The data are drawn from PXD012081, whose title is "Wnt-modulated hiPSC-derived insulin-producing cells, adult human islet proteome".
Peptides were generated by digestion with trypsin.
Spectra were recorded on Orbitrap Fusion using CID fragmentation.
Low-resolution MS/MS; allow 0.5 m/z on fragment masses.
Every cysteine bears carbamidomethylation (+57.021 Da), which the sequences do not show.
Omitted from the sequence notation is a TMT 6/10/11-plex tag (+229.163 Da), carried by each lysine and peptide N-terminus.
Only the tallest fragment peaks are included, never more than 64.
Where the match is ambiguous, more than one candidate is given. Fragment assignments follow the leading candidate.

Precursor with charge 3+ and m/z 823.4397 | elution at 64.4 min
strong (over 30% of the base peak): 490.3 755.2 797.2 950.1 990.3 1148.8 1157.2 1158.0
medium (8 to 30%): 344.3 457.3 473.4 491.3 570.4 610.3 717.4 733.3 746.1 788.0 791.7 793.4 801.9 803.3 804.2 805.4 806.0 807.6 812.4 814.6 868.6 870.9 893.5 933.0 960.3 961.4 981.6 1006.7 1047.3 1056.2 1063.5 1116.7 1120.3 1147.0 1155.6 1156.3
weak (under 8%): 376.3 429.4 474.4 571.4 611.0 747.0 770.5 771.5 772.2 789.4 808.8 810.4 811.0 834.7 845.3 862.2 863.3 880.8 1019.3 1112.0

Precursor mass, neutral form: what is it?
That works out to 2467.297 Da: (m/z − 1.00728) × 3.

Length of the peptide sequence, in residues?
14 residues long.

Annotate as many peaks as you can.
376.3 y1; 490.3 y2; 733.3 y4; 862.2 y5; 610.3 y6²⁺; 755.2 y8²⁺; 812.4 y9²⁺; 950.1 y11²⁺; 1006.7 y12²⁺; 1063.5 y13²⁺; 344.3 b1; 457.3 b2; 570.4 b3; 717.4 b4; 960.3 b6; 1120.3 b7; 868.6 b10²⁺; 990.3 b12²⁺; 1047.3 b13²⁺; 491.3 y2 isotope; 571.4 b3 isotope; 863.3 y5 isotope

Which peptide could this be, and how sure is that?
NLLFQDCEKEQDNK - 99%

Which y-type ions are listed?
y1, y2, y4, y5, y6, y8, y9, y11, y12 and y13.

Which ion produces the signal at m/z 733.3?
Peak at m/z 733.3, assigned y4: the last 4 residues (QDNK), charge 1+.